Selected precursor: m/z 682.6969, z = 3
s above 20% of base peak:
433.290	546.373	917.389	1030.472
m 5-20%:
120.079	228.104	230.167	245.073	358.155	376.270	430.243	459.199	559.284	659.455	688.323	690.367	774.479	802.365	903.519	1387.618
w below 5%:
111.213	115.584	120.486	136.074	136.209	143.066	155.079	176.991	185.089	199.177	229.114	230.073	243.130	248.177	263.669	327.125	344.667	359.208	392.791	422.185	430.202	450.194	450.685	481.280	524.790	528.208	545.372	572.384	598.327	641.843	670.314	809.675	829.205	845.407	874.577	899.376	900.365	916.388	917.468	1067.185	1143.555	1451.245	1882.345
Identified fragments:
y1: 376.270
y2: 433.290
y3: 546.373
y4: 659.455
y5: 774.479
y6: 903.519
b1: 359.208
b2: 430.243
b3: 559.284
b4: 688.323
b5: 802.365
b6: 917.389
b7: 1030.472
b8: 1143.555
b10: 1387.618
b4-H2O: 670.314
b6-H2O: 899.376
b6-NH3: 900.365
DL internal: 229.114
ND internal: 230.073
LE internal: 243.130
ED internal: 245.073
LED internal: 358.155
tag ion: 230.167
Best candidate: (tmt)-EAEENDLLEDILGK(tmt)
How sure: 99%
Modifications: a TMT 6/10/11-plex tag on the N-terminus and a TMT 6/10/11-plex tag on K14
Elemental formula: C83[13C]8H150N18[15N]2O32
Monoisotopic mass: 2045.0934 Da
Precursor error: -12.0 ppm
Bonds covered: 13 of 13
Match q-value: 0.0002
Source protein: Disks large-associated protein 2 (Dlgap2, Q8BJ42)
Residues: 896-909
Neutral mass: 2045.069 Da
Order not fixed by the main ion series: none

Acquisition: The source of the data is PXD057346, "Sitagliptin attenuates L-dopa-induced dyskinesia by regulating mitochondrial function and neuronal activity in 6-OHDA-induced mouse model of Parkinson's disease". Taxon: Mus musculus. Recorded for this sample: run type: fraction series; material: striatum; mixed conditions: vehicle + L-dopa and sitagliptin + L-dopa; fraction: fraction 03. Cleavage enzyme: trypsin. Measured on Orbitrap Exploris 240 (HCD).